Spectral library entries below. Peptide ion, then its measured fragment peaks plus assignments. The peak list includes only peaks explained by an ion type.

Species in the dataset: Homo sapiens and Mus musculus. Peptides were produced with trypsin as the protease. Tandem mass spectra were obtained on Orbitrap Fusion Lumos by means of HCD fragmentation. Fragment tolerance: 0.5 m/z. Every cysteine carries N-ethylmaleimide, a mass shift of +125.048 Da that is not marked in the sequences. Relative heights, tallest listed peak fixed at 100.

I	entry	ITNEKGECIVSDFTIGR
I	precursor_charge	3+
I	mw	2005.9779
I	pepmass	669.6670
- 175.1 (8) [y1],
- 187.1 (14) [a2],
- 215.1 (16) [b2],
- 232.1 (7) [y2],
- 345.3 (9) [y3],
- 446.4 (22) [y4],
- 500.6 (11) [b8²⁺],
- 593.3 (34) [y5],
- 708.4 (46) [y6],
- 709.4 (18) [y6 iso1],
- 777.4 (14) [y7-H2O],
- 795.5 (100) [y7],
- 796.4 (57) [y7 iso1],
- 894.4 (36) [y8],
- 895.5 (13) [y8 iso1],
- 897.4 (15) [y15²⁺],
- 947.7 (9) [y16²⁺],
- 1000.4 (29) [b8],
- 1095.5 (7) [b9-H2O],
- 1096.5 (9) [b9-NH3],
- 1113.6 (31) [b9],
- 1114.7 (21) [b9 iso1]
Match confidence: 99%

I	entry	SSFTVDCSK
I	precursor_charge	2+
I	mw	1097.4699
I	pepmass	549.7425
- 120.2 (100) [immonium F],
- 129.1 (20) [y1-H2O],
- 147.1 (35) [y1 or a2],
- 175.1 (25) [b2],
- 234.2 (11) [y2],
- 304.1 (14) [b3-H2O],
- 462.2 (28) [y3],
- 541.1 (13) [prec-H2O²⁺],
- 577.3 (34) [y4],
- 676.3 (37) [y5],
- 677.4 (15) [y5 iso1],
- 777.4 (67) [y6],
- 778.4 (30) [y6 iso1],
- 924.5 (34) [y7],
- 925.4 (16) [y7 iso1]
Match confidence: 99%

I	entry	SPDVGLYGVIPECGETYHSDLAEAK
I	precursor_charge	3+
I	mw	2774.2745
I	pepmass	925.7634
- 147.2 (3) [y1],
- 185.1 (5) [b2],
- 300.2 (31) [b3],
- 329.2 (4) [y3-H2O],
- 371.2 (12) [a4],
- 399.2 (14) [b4],
- 428.3 (5) [a5],
- 456.2 (12) [b5],
- 531.3 (4) [y5],
- 541.3 (4) [a6],
- 569.3 (11) [b6],
- 732.3 (6) [b7],
- 733.4 (14) [y7],
- 775.0 (8) [y13²⁺],
- 830.4 (3) [y14-H2O²⁺],
- 839.4 (4) [y14²⁺],
- 852.4 (4) [y8-H2O],
- 878.9 (8) [y15-H2O²⁺],
- 888.1 (100) [y15²⁺],
- 944.7 (22) [y16²⁺ or b17-H2O²⁺],
- 1033.4 (9) [y9],
- 1095.1 (4) [y19-H2O²⁺],
- 1103.9 (9) [y19²⁺],
- 1320.5 (5) [y12],
- 1774.8 (39) [y15],
- 1775.7 (19) [y15 iso1]
Match confidence: 99%